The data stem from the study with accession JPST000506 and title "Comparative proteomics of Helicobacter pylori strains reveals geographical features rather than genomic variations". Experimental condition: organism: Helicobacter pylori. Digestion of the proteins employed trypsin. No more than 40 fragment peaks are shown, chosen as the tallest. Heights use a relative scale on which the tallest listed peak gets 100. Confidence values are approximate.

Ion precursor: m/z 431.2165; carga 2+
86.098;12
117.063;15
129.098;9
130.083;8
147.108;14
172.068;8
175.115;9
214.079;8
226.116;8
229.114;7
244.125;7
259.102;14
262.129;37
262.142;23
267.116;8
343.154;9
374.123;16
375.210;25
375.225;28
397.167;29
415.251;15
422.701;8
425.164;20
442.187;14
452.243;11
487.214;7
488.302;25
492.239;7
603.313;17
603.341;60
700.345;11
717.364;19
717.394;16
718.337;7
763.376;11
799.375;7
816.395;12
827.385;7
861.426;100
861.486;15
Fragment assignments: 861.43 = p+, 603.34 = y(5)+, 375.23 = y(3)+, 488.30 = y(4)+, 262.14 = y(2)+, 717.36 = y(6)+, 259.10 = b(2)+, 86.10 = imm L/I, 700.35 = y(6)-NH3+, 422.70 = p-NH3++, 487.21 = b(4)+, 244.13 = y(2)-H2O+
Assignment: [+57.0215]-SNDLIDK, fairly high, 85%
Mods: carbamidomethylation on the N-terminus; Formula: C35H60N10O15; Precursor mass error: -6.4 ppm; Share of listed intensity explained: 46%; Bond coverage: 5 of 6; Protein: Cytotoxicity-associated immunodominant antigen (cagA, Q9ZLT1); Neutral mass: 860.418 Da; Order taken from the database: D6-K7